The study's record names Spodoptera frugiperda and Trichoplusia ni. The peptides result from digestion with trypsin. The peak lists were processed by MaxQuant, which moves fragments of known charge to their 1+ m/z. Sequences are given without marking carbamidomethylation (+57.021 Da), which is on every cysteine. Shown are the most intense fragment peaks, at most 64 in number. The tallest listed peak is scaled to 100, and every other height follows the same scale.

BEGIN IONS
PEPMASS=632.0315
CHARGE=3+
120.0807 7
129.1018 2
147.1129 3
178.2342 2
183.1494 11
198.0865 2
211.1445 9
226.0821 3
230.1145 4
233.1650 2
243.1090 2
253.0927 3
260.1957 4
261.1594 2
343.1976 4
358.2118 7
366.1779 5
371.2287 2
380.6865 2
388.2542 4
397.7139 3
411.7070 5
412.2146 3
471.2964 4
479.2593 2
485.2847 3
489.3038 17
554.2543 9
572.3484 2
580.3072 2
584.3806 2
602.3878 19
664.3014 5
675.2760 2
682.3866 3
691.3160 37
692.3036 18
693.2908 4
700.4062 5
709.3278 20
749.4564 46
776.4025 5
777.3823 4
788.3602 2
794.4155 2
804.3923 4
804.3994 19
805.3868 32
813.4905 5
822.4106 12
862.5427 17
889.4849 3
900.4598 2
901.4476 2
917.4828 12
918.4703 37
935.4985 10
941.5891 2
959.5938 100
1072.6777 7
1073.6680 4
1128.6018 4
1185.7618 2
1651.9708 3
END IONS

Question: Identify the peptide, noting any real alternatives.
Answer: QNTIDHLLPLFLTQLK (prob. 0.99)

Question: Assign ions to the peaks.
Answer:
| m/z | ion |
|---|---|
| 120.0807 | imm F |
| 129.1018 | y1-H2O |
| 147.1129 | y1 |
| 183.1494 | int LP-CO |
| 211.1445 | int LP |
| 226.0821 | b2-NH3 |
| 230.1145 | int TQ |
| 233.1650 | int LF-CO |
| 243.1090 | b2 |
| 253.0927 | int DH |
| 260.1957 | y2 |
| 261.1594 | int LF |
| 343.1976 | int LTQ |
| 358.2118 | int PLF |
| 366.1779 | int IDH |
| 371.2287 | y3-NH3 |
| 388.2542 | y3 |
| 411.7070 | b7++ |
| 471.2964 | y4-H2O |
| 479.2593 | int IDHL |
| 489.3038 | y4 |
| 554.2543 | b5-H2O |
| 572.3484 | int PLFLT |
| 584.3806 | y5-H2O |
| 602.3878 | y5 |
| 691.3160 | b6-H2O |
| 692.3036 | b6-NH3 |
| 700.4062 | int PLFLTQ |
| 709.3278 | b6 |
| 749.4564 | y6 |
| 794.4155 | a7 |
| 804.3994 | b7-H2O |
| 805.3868 | b7-NH3 |
| 822.4106 | b7 |
| 862.5427 | y7 |
| 917.4828 | b8-H2O |
| 918.4703 | b8-NH3 |
| 935.4985 | b8 |
| 941.5891 | y8-H2O |
| 959.5938 | y8 |
| 1072.6777 | y9 |
| 1128.6018 | b10-NH3 |
| 1185.7618 | y10 |
| 1651.9708 | y14 |

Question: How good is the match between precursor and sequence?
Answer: Theoretical m/z 632.0314; mass error +0.2 ppm.

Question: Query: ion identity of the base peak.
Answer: Ion y8 is the peak at m/z 959.5938: the last 8 residues (PLFLTQLK), charge 1+.